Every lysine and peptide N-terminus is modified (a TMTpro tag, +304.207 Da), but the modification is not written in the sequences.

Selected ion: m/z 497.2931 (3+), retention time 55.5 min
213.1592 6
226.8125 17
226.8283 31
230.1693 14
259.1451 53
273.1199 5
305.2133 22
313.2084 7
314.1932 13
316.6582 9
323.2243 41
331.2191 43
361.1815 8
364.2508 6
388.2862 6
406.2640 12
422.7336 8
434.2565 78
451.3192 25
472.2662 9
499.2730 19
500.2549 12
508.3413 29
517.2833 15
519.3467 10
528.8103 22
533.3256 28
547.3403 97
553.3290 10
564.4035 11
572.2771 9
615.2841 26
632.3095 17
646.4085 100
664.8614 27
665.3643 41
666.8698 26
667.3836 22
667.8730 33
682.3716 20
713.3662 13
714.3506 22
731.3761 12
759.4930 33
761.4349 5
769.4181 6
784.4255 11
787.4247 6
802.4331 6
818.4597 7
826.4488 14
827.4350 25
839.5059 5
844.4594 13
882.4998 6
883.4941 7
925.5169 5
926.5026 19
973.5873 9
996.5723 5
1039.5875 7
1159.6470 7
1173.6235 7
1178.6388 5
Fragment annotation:
ion	m/z
y2	331.2191
y4	517.2833
y4++	259.1451
y5	632.3095
y5++	316.6582
y6	731.3761
y7	844.4594
y7++	422.7336
y8++	472.2662
y9++	528.8103
b1	434.2565
b2	547.3403
b3	646.4085
b4	759.4930
b6	973.5873
b8	1159.6470
y2-H2O	313.2084
y2-NH3	314.1932
y4-H2O	499.2730
y4-NH3	500.2549
y5-NH3	615.2841
y6-H2O	713.3662
y6-NH3	714.3506
y7-H2O	826.4488
y7-NH3	827.4350
y8-H2O	925.5169
y8-NH3	926.5026
y9-NH3	1039.5875
a1	406.2640
a2	519.3467
int IV	213.1592
cleaved tag	305.2133
Putative peptide: EIVLVDADRR - weak; ELVLVDADRR - weak
Observed mass: 1488.857 Da

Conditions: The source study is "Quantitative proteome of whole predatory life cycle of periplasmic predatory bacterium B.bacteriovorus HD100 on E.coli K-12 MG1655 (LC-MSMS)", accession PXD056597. Source organism: Bdellovibrio bacteriovorus HD100. Sample conditions: strain: HD100 and K-12 MG1655; material: cell pellet; genotype: wild type; medium: Ca/HEPES buffer. Peptides were produced with trypsin as the protease. Instrument = Orbitrap Fusion Lumos.